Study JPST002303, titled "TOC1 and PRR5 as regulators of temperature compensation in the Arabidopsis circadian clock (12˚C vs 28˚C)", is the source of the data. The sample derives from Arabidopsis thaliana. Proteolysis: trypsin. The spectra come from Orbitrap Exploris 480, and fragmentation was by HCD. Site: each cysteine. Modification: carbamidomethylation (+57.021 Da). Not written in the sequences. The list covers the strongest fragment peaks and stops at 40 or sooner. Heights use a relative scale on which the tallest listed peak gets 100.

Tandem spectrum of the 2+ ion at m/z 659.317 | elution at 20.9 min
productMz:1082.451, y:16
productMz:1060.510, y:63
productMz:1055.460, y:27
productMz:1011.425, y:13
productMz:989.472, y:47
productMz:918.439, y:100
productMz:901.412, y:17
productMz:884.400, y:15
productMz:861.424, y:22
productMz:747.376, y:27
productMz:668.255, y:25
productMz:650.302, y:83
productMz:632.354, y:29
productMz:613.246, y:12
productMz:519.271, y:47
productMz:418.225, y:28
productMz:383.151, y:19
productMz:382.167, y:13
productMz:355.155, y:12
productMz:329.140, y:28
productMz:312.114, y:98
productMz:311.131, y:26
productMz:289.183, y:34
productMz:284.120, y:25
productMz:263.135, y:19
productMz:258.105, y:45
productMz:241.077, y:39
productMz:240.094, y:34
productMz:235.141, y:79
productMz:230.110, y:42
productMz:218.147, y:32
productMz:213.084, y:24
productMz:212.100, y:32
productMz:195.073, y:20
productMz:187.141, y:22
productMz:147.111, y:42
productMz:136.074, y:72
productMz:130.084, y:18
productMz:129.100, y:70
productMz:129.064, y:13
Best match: QEAAGNDLTEAAK
ID confidence: 0.99
PTMs: none; Molecular formula: C53H88N16O23; Calculated mass: 1316.6208 Da; Share of listed intensity explained: 75%; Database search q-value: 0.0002
Matched peaks:
147.111 y_1+ +K
218.147 y_2+ +A
289.183 y_3+ +A
418.225 y_4+ +E
519.271 y_5+ +T
632.354 y_6+ +L
747.376 y_7+ +D
861.424 y_8+ +N
918.439 y_9+ +G
989.472 y_10+ +A
1060.510 y_11+ +A
258.105 b_2+ +QE
329.140 b_3+ +A
129.100 y_1-H2O+
130.084 y_1-NH3+
901.412 y_9-NH3+
240.094 b_2-H2O+
241.077 b_2-NH3+
311.131 b_3-H2O+
312.114 b_3-NH3+
382.167 b_4-H2O+
383.151 b_4-NH3+
668.255 b_7-H2O+
1011.425 b_10-H2O+
1082.451 b_11-H2O+
230.110 a_2+
650.302 parent-H2O++
129.064 internal AG